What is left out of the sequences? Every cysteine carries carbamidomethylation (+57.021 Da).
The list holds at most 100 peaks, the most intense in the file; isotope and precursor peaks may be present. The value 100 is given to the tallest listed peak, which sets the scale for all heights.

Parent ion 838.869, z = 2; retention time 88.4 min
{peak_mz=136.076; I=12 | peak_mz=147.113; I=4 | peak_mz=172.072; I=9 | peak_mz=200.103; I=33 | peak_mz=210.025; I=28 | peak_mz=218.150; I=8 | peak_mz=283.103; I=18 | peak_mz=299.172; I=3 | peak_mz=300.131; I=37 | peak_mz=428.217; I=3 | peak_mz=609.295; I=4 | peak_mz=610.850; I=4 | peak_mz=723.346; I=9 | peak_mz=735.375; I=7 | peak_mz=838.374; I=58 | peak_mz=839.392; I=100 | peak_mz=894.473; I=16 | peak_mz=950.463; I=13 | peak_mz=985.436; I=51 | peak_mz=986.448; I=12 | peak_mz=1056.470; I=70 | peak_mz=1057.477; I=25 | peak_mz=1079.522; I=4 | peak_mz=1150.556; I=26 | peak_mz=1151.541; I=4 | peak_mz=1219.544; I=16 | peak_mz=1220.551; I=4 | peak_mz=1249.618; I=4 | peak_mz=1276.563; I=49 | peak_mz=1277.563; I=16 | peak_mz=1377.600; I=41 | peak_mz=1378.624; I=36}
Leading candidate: NGQTGYAFDNNGGYAK, very strong
PTMs: none
Theoretical neutral mass: 1675.7227 Da
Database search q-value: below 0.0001
Protein: Outer-membrane porin E (oprE, Q88R99)
Residues the ladder does not order: N1-G2, F8-D9, N11-Y14
Interpreted peaks: imm(Y) 136.076, y1 147.113, b2 172.072, y2 218.150, b3-NH3 283.103, b3 300.131, y6 609.295, y7 723.346, y9 985.436, y10 1056.470, y10 13C 1057.477, y11 1219.544, y11 13C 1220.551, y12 1276.563, y12 13C 1277.563, y13 1377.600

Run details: The sample was prepared from Pseudomonas putida KT2440. Experimental condition: strain: PaW85 (KT2440 isogenic); material: whole cells; genotype: rluA deletion; medium: M9 glucose + casamino acids; time: mid-log phase. For digestion, trypsin was used. The instrument was LTQ Orbitrap XL.